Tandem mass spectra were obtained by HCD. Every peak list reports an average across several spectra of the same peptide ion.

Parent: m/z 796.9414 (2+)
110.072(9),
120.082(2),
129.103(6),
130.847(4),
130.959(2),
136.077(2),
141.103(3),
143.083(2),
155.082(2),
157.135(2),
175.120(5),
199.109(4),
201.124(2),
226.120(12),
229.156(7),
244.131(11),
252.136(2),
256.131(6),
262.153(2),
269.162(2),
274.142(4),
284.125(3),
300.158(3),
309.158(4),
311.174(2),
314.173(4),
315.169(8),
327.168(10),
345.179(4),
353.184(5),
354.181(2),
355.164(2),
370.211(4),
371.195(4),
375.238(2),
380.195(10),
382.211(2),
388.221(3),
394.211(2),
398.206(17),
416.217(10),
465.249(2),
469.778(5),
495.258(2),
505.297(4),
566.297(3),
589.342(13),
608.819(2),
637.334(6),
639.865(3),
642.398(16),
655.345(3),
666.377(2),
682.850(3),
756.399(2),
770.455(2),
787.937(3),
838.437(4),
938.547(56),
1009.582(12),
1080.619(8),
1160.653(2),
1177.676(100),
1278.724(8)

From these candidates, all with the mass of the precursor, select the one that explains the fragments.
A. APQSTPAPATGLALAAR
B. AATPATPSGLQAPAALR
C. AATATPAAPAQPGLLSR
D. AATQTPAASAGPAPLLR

The answer is C, AATATPAAPAQPGLLSR. In terms of matched b and y ions, the counts are 1 for A, 4 for B, 19 for C and 3 for D.

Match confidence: confident
Peaks accounted for: y12 1177.676, y9 938.547, b5-H2O 398.206, y6 642.398, y12²⁺ 589.342, y10 1009.582, b3-H2O 226.120, b3 244.131, b5 416.217, y13 1278.724, y11 1080.619, b4 315.169, b8-H2O 637.334, internal TAT-H2O 256.131, y9²⁺ 469.778, y1 175.120, internal ATAT 345.179, y10²⁺ 505.297, internal TAT 274.142, internal TATP 371.195, internal TP 199.109, b7-H2O 566.297, precursor-H2O²⁺ 787.937, a5 388.221, y13²⁺ 639.865, b8 655.345, b2 143.083, y2 262.153, b6-H2O 495.258, y7 770.455, y3 375.238, internal LS 201.124, internal AAPA 311.174, internal AQPG 354.181, internal PG 155.082, y14-H2O²⁺ 666.377, internal PAQP 394.211, y12-NH3 1160.653